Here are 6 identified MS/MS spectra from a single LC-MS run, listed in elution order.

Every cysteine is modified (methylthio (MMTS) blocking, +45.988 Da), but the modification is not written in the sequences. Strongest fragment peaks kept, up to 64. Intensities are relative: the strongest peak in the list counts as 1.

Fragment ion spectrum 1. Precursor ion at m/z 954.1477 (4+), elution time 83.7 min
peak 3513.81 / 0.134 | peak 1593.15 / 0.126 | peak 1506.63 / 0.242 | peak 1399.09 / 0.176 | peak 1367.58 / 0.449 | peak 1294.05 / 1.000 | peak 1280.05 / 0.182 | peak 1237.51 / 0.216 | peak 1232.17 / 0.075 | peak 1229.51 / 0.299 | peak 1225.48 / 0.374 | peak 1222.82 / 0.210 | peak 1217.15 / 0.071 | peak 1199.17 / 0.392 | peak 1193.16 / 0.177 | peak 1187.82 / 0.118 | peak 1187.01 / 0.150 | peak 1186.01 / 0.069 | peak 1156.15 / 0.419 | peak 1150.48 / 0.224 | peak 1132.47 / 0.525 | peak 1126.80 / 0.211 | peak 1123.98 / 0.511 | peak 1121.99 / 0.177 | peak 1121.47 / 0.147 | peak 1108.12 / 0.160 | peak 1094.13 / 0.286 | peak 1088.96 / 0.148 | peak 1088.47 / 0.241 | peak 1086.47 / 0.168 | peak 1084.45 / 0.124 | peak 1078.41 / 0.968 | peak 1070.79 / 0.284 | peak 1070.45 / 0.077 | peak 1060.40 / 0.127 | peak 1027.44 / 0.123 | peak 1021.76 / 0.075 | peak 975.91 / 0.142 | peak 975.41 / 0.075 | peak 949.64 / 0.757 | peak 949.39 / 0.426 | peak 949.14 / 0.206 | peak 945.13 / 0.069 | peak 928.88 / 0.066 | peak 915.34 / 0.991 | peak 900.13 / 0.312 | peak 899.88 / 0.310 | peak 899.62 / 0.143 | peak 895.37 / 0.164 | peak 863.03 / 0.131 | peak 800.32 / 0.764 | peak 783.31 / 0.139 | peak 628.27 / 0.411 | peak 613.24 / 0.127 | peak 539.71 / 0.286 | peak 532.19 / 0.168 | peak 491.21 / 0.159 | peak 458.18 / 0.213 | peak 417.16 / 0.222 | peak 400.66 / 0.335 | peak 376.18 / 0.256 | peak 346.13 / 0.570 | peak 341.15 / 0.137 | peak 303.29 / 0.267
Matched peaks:
341.15  internal-PNE
346.13  b3
376.18  y3
400.66  y7(2+)
417.16  b4
458.18  y8(2+)
491.21  y4
532.19  b5
539.71  y9(2+)
613.24  y10(2+)
628.27  y5
783.31  y13(2+)
800.32  y7
863.03  b23(3+)
899.62  y31(4+)
899.88  y31(4+) isotope
900.13  y31(4+) 2nd isotope
915.34  y8
949.14  p-H2O(4+)
949.39  p-NH3(4+)
949.64  p-NH3(4+) isotope
975.41  b17(2+)
975.91  b17(2+) isotope
1027.44  y26(3+)
1060.40  y9-H2O
1070.45  y27(3+)
1070.79  y27(3+) isotope
1078.41  y9
1094.13  y28(3+)
1123.98  b20(2+)
1132.47  y29(3+)
1156.15  y30(3+)
1199.17  y31(3+)
1225.48  y10
1229.51  b22(2+)
1237.51  y32(3+)
1294.05  b23(2+)
1367.58  b24(2+)
1506.63  b26(2+)
Proposed peptide: TDEADAEERGPEENYSRPEAPNEFYDGDHDNDK at M+2 (confidence 0.99)
Taxon: Mus musculus

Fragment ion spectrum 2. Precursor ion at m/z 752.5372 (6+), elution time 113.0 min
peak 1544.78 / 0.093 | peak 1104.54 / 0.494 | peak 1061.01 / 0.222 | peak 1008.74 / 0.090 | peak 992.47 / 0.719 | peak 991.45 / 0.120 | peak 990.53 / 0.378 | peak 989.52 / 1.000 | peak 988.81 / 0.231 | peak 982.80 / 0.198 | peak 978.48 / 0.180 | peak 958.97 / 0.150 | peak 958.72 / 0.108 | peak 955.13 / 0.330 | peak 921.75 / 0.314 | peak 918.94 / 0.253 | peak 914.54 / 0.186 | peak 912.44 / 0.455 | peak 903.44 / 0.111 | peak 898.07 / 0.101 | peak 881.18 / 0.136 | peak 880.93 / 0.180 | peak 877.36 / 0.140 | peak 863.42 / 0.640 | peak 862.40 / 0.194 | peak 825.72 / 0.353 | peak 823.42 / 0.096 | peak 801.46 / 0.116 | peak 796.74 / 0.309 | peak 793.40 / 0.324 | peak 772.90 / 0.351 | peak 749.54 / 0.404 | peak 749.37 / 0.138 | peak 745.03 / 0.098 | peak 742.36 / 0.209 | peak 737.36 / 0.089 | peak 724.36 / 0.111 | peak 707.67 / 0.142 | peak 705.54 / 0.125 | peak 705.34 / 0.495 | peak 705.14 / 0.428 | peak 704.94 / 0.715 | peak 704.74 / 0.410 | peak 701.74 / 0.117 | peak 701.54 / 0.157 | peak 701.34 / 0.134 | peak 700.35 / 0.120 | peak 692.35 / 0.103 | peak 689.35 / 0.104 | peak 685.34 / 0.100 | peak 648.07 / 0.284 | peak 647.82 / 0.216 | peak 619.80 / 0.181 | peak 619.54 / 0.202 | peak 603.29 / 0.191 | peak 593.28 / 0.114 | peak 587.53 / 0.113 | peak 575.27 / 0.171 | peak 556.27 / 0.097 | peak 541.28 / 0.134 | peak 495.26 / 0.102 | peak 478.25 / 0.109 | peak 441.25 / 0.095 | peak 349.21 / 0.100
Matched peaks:
349.21  y3
441.25  internal-PASGK
478.25  y4
495.26  y9(2+)
541.28  b5
556.27  internal-PASGKD
575.27  b15(3+)
593.28  y5
692.35  y6
707.67  b18(3+)
749.37  p-NH3(6+)
749.54  p-NH3(6+) isotope
772.90  y15(2+)
793.40  y7
796.74  y22(3+)
823.42  y16(2+)
825.72  b21(3+)
862.40  b15(2+)
863.42  b22(3+)
912.44  b23(3+)
918.94  b16(2+)
955.13  b24(3+)
988.81  b25(3+)
989.52  y9
992.47  b17(2+)
1061.01  b18(2+)
1104.54  y10
1544.78  y15
Proposed peptide: RQQGAHEERPQFSGDLFHPQELFQTPASGKDPVTVDETTK at M+2 (confidence 0.85)
Taxon: Mus musculus

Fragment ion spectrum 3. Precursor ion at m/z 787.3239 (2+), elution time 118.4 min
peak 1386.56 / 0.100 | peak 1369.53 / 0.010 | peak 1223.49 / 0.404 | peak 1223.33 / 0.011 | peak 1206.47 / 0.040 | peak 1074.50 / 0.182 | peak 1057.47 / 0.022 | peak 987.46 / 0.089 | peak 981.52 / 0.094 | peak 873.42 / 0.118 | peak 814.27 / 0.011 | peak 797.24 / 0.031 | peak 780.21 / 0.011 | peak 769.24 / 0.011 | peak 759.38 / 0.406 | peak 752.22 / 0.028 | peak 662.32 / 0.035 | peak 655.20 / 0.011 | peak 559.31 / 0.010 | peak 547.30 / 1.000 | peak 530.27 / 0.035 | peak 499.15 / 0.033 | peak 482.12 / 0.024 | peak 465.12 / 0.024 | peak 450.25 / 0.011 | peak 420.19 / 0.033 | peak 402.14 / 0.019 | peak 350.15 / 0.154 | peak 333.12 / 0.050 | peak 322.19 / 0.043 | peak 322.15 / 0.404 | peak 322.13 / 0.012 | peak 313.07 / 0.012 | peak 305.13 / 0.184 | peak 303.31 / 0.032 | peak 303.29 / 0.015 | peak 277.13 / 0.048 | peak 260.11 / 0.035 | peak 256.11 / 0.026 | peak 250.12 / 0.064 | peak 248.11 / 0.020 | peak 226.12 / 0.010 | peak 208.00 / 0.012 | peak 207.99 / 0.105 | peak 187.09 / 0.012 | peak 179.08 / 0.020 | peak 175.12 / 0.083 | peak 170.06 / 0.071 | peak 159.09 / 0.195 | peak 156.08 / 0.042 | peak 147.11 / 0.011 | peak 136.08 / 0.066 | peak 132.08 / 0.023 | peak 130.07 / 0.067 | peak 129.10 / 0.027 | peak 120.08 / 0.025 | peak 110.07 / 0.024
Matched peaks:
120.08  F immonium
136.08  Y immonium
159.09  W immonium
175.12  y1
226.12  internal-PQ
313.07  internal-YC
322.15  a2
322.19  y2
350.15  b2
450.25  y3
465.12  internal-CSNN
499.15  b3
530.27  y4-NH3
547.30  y4
662.32  y5
759.38  y6
797.24  b6-NH3
814.27  b6
873.42  y7
987.46  y8
1057.47  y9-NH3
1074.50  y9
1206.47  y10-NH3
1223.49  y10
1369.53  y11-NH3
1386.56  y11
Proposed peptide: WYCSNNPDPQFR at M+1 (confidence 0.99)
Taxon: Mus musculus

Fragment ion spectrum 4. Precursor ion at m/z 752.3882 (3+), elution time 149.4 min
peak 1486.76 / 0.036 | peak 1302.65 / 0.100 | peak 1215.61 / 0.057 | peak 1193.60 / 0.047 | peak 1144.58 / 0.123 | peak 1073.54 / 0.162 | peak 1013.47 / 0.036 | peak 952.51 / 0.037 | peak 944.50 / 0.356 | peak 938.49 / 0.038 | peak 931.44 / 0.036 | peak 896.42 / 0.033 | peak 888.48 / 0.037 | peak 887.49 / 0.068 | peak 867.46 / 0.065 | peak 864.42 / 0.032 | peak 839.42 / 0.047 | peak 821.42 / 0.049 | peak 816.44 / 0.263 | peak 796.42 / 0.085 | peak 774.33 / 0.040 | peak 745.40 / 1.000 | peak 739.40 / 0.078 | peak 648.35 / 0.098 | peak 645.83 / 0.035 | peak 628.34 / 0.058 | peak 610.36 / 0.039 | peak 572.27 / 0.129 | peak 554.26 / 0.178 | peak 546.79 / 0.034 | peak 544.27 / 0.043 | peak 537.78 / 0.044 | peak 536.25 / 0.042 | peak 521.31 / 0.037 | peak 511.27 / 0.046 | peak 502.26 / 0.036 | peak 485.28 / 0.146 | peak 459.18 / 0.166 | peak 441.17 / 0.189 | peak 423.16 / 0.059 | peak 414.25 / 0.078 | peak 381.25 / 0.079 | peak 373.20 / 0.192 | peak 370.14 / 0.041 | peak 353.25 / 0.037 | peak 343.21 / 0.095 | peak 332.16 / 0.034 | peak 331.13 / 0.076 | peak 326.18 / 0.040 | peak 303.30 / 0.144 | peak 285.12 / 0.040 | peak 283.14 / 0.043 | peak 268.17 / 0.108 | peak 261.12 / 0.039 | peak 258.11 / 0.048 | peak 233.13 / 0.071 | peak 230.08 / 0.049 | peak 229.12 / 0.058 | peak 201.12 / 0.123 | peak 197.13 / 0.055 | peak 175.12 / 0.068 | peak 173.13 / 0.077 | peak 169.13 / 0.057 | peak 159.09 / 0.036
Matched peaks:
169.13  internal-PV-CO
173.13  internal-IS-CO
175.12  y1
197.13  internal-PV
201.12  internal-IS
230.08  b3
233.13  internal-PY-CO
258.11  internal-AEG
261.12  internal-PY
268.17  internal-PVA
326.18  y3-NH3
331.13  b4
332.16  internal-APY
343.21  y3
370.14  b5-H2O
373.20  y7(2+)
381.25  internal-AIPV
414.25  y4
441.17  b6-H2O
459.18  b6
485.28  y5
544.27  a7
554.26  b7-H2O
572.27  b7
648.35  y6
745.40  y7
816.44  y8
821.42  b10-H2O
839.42  b10
944.50  y10
952.51  b11
1073.54  y11
1144.58  y12
1215.61  y13
1302.65  y14
1486.76  y16
Proposed peptide: DGGTGAIPVAISAAEGAAPYAAPAR at M+1 (confidence 0.99)
Taxon: Mus musculus

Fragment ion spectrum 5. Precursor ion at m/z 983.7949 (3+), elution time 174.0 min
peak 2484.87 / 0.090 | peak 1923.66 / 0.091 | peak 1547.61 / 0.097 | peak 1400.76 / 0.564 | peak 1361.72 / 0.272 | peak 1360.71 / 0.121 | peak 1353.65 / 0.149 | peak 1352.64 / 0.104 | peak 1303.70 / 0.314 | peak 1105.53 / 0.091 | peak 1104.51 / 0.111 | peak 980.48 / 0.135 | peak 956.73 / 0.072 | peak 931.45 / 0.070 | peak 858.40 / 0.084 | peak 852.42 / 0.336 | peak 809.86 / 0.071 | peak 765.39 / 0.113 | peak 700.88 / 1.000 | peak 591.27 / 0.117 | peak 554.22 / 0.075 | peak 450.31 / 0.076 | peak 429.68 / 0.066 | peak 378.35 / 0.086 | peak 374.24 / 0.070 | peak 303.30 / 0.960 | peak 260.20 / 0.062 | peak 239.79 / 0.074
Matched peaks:
260.20  y2
374.24  y3
591.27  b6
700.88  y13(2+)
765.39  y7
852.42  y8
858.40  b9-H2O
980.48  y9
1104.51  b11
1303.70  y12
1400.76  y13
1547.61  b14
Proposed peptide: YLAGADPSTVEMCYPPIIQSGGNYNLK at M+2 (confidence 0.90)

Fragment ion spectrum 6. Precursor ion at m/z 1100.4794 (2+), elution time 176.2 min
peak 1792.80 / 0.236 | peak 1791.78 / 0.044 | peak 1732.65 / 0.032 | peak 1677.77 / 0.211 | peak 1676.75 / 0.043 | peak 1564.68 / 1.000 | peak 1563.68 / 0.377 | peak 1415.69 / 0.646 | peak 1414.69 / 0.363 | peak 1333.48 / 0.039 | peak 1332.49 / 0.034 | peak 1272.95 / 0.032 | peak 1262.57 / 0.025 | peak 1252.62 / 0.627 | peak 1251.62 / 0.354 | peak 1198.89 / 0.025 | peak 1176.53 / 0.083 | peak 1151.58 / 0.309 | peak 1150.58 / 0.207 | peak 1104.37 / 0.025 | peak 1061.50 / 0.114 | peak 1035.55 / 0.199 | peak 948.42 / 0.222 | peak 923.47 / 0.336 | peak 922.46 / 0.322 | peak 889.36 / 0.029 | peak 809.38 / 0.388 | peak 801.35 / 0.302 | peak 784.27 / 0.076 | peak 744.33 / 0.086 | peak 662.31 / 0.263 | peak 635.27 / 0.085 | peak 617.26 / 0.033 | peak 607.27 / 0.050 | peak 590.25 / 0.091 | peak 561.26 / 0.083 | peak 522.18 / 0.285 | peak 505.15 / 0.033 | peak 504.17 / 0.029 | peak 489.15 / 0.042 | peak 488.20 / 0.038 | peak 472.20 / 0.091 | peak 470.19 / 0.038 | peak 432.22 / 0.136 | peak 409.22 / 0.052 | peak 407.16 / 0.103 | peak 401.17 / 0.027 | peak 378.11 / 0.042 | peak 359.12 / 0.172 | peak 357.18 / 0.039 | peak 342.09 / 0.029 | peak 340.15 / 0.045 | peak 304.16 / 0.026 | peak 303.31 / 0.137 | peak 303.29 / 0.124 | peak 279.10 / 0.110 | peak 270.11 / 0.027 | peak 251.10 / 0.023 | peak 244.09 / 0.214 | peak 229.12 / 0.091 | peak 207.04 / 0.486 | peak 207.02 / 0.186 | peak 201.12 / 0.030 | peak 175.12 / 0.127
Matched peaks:
175.12  y1
251.10  a2
279.10  b2
304.16  y2
357.18  internal-QDL
359.12  internal-DQD
378.11  internal-DLC
407.16  b3
432.22  y3
472.20  internal-DQDL
488.20  internal-TEQE
504.17  b4-H2O
505.15  b4-NH3
522.18  b4
561.26  y4
607.27  a5
617.26  b5-H2O
635.27  b5
662.31  y5
784.27  b6
809.38  y6
922.46  y7
923.47  y7 isotope
1035.55  y8
1150.58  y9
1151.58  y9 isotope
1251.62  y10
1252.62  y10 isotope
1414.69  y11
1415.69  y11 isotope
1563.68  y12
1564.68  y12 isotope
1676.75  y13
1677.77  y13 isotope
1791.78  y14
1792.80  y14 isotope
Proposed peptide: YDQDLCYTDILFTEQER at M+2 (confidence 0.99)
Taxon: Mus musculus

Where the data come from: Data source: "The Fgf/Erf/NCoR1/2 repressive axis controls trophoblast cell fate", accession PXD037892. This one is from Mus musculus. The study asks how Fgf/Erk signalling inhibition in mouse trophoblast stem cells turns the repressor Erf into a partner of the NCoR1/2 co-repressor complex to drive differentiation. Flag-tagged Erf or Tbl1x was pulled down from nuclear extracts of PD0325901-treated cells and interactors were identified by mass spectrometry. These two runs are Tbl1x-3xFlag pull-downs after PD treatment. Anti-FLAG M2 co-immunoprecipitation from nuclear extracts of Tbl1x-3xFlag trophoblast stem cells; on-bead trypsin/LysC digestion; nano RSLC coupled to Orbitrap Fusion Lumos or Q Exactive HF. Sample conditions: strain: TSGFP trophoblast stem cell line; material: trophoblast stem cells; genotype: Tbl1x-3xFlag overexpression; treatment: PD0325901; dose: 3 µM; extract: anti-FLAG co-immunoprecipitation of nuclear extract, on-bead digest; method: Q Exactive HF. Digestion enzyme: trypsin. Dissociation method: HCD.